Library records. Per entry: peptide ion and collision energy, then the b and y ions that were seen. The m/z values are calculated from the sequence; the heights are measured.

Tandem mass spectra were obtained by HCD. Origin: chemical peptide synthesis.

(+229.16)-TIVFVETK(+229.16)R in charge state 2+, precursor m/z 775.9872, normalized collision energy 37
175.119 480 y1
331.218 999 b1
444.302 929 b2
532.377 80 y2
543.370 749 b3
610.882 80 y8^2
633.424 460 y3
688.931 180 b8^2
690.439 519 b4
762.467 210 y4
789.507 290 b5
861.536 300 y5
918.550 330 b6
1008.604 769 y6
1019.597 80 b7
1107.672 829 y7
1220.756 699 y8

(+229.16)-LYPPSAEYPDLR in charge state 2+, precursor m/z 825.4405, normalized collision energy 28
175.119 130 y1
288.203 999 y2
343.254 599 b1
500.283 40 y4
506.318 579 b2
524.259 20 y9^2
572.785 60 y10^2
603.370 30 b3
663.346 130 y5
787.455 30 b5
858.492 20 b6
863.426 20 y7
950.458 40 y8
987.535 120 b7
1047.510 130 y9
1144.563 519 y10
1150.598 70 b8
1307.627 170 y11
1362.678 150 b10
1475.762 20 b11

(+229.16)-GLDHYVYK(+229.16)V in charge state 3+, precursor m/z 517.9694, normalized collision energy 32
326.684 999 b4^2
400.276 20 b2
408.216 579 b5^2
457.750 200 b6^2
475.344 270 y2
515.303 589 b3
519.303 20 y6^2
539.282 20 b7^2
638.407 769 y3
652.362 529 b4
737.476 400 y4
815.425 30 b5
900.539 90 y5

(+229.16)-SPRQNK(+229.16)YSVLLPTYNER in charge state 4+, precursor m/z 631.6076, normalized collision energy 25
175.119 92 y1
285.682 31 b3^2
390.188 353 y6^2
390.577 15 b6^3
446.730 31 y7^2
473.942 31 b8^3
506.965 92 b9^3
544.659 415 b10^3
581.268 46 y4
582.354 999 b11^3
614.705 15 b12^3
648.387 46 b13^3
682.315 46 y5
740.756 15 b15^3
759.943 31 b9^2
779.368 261 y6
783.770 61 b16^3
816.485 92 b10^2
873.027 77 b11^2
892.452 31 y7